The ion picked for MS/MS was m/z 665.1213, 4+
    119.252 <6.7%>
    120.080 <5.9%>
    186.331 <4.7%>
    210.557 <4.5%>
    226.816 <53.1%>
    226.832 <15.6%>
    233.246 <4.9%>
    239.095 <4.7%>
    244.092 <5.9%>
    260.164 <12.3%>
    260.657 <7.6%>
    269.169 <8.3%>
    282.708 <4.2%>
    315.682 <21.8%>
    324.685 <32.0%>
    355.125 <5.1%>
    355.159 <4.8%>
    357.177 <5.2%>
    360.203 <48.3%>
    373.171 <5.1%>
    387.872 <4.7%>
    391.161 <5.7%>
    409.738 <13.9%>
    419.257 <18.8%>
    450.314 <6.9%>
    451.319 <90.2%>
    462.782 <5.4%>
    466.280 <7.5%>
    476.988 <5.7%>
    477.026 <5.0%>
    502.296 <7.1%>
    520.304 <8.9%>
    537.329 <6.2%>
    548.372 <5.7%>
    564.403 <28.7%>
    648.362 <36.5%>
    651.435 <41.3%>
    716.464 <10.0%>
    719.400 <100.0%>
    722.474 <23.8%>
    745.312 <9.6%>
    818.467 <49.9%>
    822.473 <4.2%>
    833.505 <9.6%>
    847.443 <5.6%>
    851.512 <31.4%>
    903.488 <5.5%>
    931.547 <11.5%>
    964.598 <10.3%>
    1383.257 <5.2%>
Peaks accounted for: 719.400 = b4; 451.319 = y1; 818.467 = b5; 651.435 = y3; 648.362 = b3; 851.512 = y5; 564.403 = y2; 722.474 = y4; 419.257 = b1; 931.547 = b6; 964.598 = y6; 833.505 = y5-H2O; 520.304 = b2; 502.296 = b2-H2O; 120.080 = imm F; 244.092 = int DQ; 391.161 = int DQF; 357.177 = int LDQ; 373.171 = int LDGS; 282.708 = y2++
Leading candidate: (+304.21)-NTQAVLDGSLDQFIEASLK(+304.21) - 0.99
Molecular formula: C105[13C]14H195N25[15N]4O38
Error: -0.3 ppm
Explained intensity: 60%
Backbone bonds with an ion: 12 of 18
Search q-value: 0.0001
Observed mass: 2656.456 Da
Residues the ladder does not order: D7-F13

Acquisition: Digest: trypsin. Instrument for these spectra: Orbitrap Fusion Lumos.